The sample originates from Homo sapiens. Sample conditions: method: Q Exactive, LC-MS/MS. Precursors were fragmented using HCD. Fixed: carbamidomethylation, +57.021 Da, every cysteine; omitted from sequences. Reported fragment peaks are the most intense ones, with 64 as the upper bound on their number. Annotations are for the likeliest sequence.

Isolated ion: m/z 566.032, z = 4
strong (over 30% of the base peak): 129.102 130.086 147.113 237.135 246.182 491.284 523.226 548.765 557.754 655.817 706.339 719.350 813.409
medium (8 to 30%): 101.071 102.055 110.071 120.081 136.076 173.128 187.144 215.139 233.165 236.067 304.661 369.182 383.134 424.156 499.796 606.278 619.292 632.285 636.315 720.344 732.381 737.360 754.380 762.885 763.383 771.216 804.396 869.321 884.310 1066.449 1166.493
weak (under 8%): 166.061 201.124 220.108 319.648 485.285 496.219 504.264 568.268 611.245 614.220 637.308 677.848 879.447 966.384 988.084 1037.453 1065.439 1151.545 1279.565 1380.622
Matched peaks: 147.11 [y1 +K] | 246.18 [y2 +V] | 504.26 [y4 +EE] | 548.77 [y9++] | 606.28 [y10++ +D] | 655.82 [y11++ +V] | 706.34 [y12++ +T] | 762.89 [y13++ +L] | 813.41 [y14++ +T] | 237.14 [b2 +VH] | 523.23 [b5 +GND] | 636.32 [b6 +I] | 737.36 [b7 +T] | 369.18 [b7++] | 129.10 [y1-H2O] | 130.09 [y1-NH3] | 754.38 [y13-NH3++] | 804.40 [y14-H2O++] | 619.29 [b6-NH3] | 719.35 [b7-H2O] | 720.34 [b7-NH3] | 173.13 [internal TV-CO] | 187.14 [internal IT-CO] | 201.12 [internal TV] | 215.14 [internal IT] | 424.16 [internal HGND] | 102.06 [Imm-E] | 110.07 [Imm-H] | 136.08 [Imm-Y] | 763.38 [y13++ isotope]
Proposed sequence: VHGNDITLTVDGRDTYEEVK
Assignment confidence: 99%
Molecular formula: C96H153N27O36
Calculated mass: 2260.0972 Da
Backbone bonds with an ion: 11 of 19
Source protein: Ethanolamine-phosphate cytidylyltransferase (PCYT2, Q99447)
Organism: Homo sapiens
Precursor neutral mass: 2260.099 Da
Order not shown by the fragments: V1-H2, G3-D5, G12-Y16